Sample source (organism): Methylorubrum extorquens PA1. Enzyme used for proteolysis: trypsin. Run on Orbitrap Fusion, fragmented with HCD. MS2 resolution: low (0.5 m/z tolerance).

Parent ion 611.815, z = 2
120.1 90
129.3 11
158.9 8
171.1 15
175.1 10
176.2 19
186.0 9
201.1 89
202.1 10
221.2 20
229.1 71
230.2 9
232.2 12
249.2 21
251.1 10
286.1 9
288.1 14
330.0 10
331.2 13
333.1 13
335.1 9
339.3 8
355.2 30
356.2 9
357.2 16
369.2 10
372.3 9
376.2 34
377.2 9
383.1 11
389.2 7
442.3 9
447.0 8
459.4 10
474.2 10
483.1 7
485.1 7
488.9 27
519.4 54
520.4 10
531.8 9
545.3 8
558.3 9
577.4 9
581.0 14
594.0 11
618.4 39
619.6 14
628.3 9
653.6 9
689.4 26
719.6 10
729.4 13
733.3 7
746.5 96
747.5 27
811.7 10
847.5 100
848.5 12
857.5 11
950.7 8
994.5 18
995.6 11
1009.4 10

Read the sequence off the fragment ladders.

The precursor appears at m/z 611.815 with charge 2+; its neutral mass is 1221.615 Da.

y series, C-terminal residue first, counted from water plus a proton (19.018):
y1 175.1: +156.1 = R
y2 232.2: +57.1 = G
y3 333.1: +100.9 = T
y4 519.4: +186.3 = W
y5 618.4: +99.0 = V
y6 689.4: +71.0 = A
y7 746.5: +57.1 = G
y8 847.5: +101.0 = T
y9 994.5: +147.0 = F
Step from the final y ion to the whole peptide (MH+): 228.1 = possibly D + L/I, or E + V, or M + P, or N + N

The b ions, taken from the N-terminus, build up from a proton (1.007):
b2 229.1: +228.1 = possibly D + L/I, or E + V, or M + P, or N + N
b3 376.2: +147.1 = F

Putting the steps together: [228.1 Da]FTGAVWTGR. This is not a full sequence.

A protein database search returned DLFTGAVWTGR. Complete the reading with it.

Gap 228.1 -> DL (228.111)
Calculated mass 1221.614 Da; observed 1221.615 Da.

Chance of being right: 0.99
Fragment ions:
immonium F 120.1
y1+ 175.1
a2+ 201.1
b2+ 229.1
y2+ 232.2
y3+ 333.1
b3+ 376.2
b3+ isotope 377.2
y4+ 519.4
y4+ isotope 520.4
y10-H2O++ 545.3
y5+ 618.4
y5+ isotope 619.6
y6+ 689.4
y7-NH3+ 729.4
y7+ 746.5
y7+ isotope 747.5
y8+ 847.5
y8+ isotope 848.5
y9+ 994.5
y9+ isotope 995.6